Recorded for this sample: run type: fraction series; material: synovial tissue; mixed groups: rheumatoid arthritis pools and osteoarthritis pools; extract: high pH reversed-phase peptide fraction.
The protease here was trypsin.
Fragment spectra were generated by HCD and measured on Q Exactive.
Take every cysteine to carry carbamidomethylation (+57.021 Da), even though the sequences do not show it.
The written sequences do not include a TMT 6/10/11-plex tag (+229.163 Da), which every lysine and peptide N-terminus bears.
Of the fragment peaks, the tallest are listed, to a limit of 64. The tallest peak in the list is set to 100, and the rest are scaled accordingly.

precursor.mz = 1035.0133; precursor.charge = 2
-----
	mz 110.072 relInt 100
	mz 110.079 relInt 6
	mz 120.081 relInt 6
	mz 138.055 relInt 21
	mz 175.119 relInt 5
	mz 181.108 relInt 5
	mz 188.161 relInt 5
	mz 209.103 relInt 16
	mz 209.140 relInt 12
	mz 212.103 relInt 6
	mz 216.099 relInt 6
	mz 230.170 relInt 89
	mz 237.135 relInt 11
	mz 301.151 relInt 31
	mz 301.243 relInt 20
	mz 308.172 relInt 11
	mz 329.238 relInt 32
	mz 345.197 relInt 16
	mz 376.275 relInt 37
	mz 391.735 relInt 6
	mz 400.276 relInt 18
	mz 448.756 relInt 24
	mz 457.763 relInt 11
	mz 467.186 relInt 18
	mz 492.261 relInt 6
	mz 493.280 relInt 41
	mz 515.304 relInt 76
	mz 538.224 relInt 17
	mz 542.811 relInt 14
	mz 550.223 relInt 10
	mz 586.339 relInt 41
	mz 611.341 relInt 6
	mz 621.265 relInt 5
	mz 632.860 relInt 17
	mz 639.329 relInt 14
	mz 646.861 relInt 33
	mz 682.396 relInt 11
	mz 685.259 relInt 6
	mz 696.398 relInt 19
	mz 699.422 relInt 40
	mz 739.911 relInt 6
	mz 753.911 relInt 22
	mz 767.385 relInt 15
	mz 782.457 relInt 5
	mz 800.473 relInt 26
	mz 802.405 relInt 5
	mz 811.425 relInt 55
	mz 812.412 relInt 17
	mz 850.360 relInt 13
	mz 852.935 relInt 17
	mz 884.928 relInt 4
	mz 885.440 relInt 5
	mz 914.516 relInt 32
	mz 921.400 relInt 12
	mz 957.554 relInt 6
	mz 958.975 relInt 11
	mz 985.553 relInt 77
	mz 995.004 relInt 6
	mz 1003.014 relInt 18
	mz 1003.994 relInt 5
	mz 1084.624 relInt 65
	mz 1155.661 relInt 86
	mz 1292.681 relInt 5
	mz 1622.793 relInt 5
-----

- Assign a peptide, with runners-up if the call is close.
  VADALTNAVAHVDDM(ox)PNA (0.99)

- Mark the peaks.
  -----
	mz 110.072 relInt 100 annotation Imm-H
	mz 110.079 relInt 6 annotation none
	mz 120.081 relInt 6 annotation none
	mz 138.055 relInt 21 annotation none
	mz 175.119 relInt 5 annotation none
	mz 181.108 relInt 5 annotation int. AH-28
	mz 188.161 relInt 5 annotation none
	mz 209.103 relInt 16 annotation int. AH
	mz 209.140 relInt 12 annotation int. HV-28
	mz 212.103 relInt 6 annotation int. PN
	mz 216.099 relInt 6 annotation int. TN
	mz 230.170 relInt 89 annotation cleaved tag
	mz 237.135 relInt 11 annotation int. HV
	mz 301.151 relInt 31 annotation y3
	mz 301.243 relInt 20 annotation a1
	mz 308.172 relInt 11 annotation int. VAH
	mz 329.238 relInt 32 annotation b1
	mz 345.197 relInt 16 annotation none
	mz 376.275 relInt 37 annotation none
	mz 391.735 relInt 6 annotation none
	mz 400.276 relInt 18 annotation b2
	mz 448.756 relInt 24 annotation none
	mz 457.763 relInt 11 annotation none
	mz 467.186 relInt 18 annotation int. HVDD
	mz 492.261 relInt 6 annotation none
	mz 493.280 relInt 41 annotation none
	mz 515.304 relInt 76 annotation b3
	mz 538.224 relInt 17 annotation none
	mz 542.811 relInt 14 annotation none
	mz 550.223 relInt 10 annotation none
	mz 586.339 relInt 41 annotation b4
	mz 611.341 relInt 6 annotation none
	mz 621.265 relInt 5 annotation none
	mz 632.860 relInt 17 annotation none
	mz 639.329 relInt 14 annotation none
	mz 646.861 relInt 33 annotation b11^2
	mz 682.396 relInt 11 annotation none
	mz 685.259 relInt 6 annotation none
	mz 696.398 relInt 19 annotation b12^2
	mz 699.422 relInt 40 annotation b5
	mz 739.911 relInt 6 annotation none
	mz 753.911 relInt 22 annotation b13^2
	mz 767.385 relInt 15 annotation none
	mz 782.457 relInt 5 annotation b6-18
	mz 800.473 relInt 26 annotation b6
	mz 802.405 relInt 5 annotation none
	mz 811.425 relInt 55 annotation b14^2
	mz 812.412 relInt 17 annotation none
	mz 850.360 relInt 13 annotation none
	mz 852.935 relInt 17 annotation none
	mz 884.928 relInt 4 annotation none
	mz 885.440 relInt 5 annotation none
	mz 914.516 relInt 32 annotation b7
	mz 921.400 relInt 12 annotation none
	mz 957.554 relInt 6 annotation a8
	mz 958.975 relInt 11 annotation none
	mz 985.553 relInt 77 annotation b8
	mz 995.004 relInt 6 annotation none
	mz 1003.014 relInt 18 annotation p-64^2
	mz 1003.994 relInt 5 annotation none
	mz 1084.624 relInt 65 annotation b9
	mz 1155.661 relInt 86 annotation b10
	mz 1292.681 relInt 5 annotation none
	mz 1622.793 relInt 5 annotation none
-----

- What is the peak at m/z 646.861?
  The peak at m/z 646.861 is b11^2: the first 11 residues (VADALTNAVAH), charge 2+.